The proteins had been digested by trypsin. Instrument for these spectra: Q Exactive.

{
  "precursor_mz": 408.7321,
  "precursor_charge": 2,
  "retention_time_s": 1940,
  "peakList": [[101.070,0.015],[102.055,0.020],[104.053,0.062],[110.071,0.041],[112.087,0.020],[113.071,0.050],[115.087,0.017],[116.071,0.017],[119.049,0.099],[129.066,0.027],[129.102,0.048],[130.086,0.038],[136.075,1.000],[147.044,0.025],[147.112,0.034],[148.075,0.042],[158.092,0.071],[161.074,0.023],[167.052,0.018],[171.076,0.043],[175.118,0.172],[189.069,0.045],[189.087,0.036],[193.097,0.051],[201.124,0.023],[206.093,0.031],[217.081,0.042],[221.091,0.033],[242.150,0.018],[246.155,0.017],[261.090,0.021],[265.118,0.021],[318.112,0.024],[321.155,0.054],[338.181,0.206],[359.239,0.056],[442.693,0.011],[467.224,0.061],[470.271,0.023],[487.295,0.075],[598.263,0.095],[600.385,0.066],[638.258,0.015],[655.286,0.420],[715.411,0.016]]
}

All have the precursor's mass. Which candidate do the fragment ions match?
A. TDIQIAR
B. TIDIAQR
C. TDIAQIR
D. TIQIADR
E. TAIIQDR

Choose A, TDIQIAR. How many b and y ions does each candidate match? 7 for A, 3 for B, 5 for C, 2 for D and 2 for E.

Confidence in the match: 0.99
Peak labels:
y1 175.118
y2 246.155
y3 359.239
y4 487.295
y5 600.385
y6 715.411
b2 217.081
y1-NH3 158.092
y4-NH3 470.271
a2 189.087
Q immonium 101.070
R-NH3 immonium 112.087